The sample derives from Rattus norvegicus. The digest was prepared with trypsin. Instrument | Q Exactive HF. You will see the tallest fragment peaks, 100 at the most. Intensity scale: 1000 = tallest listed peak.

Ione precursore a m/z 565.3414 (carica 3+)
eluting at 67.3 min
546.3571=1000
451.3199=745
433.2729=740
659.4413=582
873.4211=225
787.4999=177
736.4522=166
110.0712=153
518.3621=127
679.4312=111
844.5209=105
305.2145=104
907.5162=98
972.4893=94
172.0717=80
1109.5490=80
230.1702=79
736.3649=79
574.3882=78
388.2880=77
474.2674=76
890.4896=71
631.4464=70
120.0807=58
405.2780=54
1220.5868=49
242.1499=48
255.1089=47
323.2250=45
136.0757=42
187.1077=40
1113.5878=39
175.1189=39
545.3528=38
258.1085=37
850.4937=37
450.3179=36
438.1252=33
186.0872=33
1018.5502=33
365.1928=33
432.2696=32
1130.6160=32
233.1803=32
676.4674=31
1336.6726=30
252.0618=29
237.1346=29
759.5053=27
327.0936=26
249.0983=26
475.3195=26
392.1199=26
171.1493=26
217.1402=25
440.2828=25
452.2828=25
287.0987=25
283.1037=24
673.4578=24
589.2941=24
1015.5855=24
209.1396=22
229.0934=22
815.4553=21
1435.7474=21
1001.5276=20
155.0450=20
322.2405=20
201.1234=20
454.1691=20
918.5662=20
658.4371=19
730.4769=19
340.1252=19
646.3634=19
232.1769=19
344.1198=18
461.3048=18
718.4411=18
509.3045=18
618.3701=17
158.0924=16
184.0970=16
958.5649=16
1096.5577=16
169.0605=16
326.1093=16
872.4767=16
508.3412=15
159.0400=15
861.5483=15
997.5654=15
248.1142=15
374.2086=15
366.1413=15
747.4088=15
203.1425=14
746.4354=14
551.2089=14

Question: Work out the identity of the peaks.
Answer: y1 at 451.3199; y3 at 679.4312; y4 at 736.4522; y5 at 850.4937; y6 at 907.5162; b1 at 433.2729; b2 at 546.3571; b3 at 659.4413; b4 at 787.4999; b5 at 844.5209; b6 at 958.5649; b7 at 1015.5855; b8 at 1130.6160; y4-H2O at 718.4411; y6-NH3 at 890.4896; y7-NH3 at 1018.5502; b8-NH3 at 1113.5878; a1 at 405.2780; a2 at 518.3621; a3 at 631.4464; a4 at 759.5053; QG-CO internal at 158.0924; GN internal at 172.0717; QG internal at 186.0872; GNG internal at 229.0934; LQ internal at 242.1499; NGD internal at 287.0987; GNGD internal at 344.1198; tag ion at 305.2145

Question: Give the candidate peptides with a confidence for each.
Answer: [+304.2071]-QILQGNGDLK[+304.2071]
Confidence in the match: very high

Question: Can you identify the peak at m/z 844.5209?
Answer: The signal at m/z 844.5209 corresponds to b5, namely the first 5 residues (QILQG), charge 1+.

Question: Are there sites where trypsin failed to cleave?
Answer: None were missed.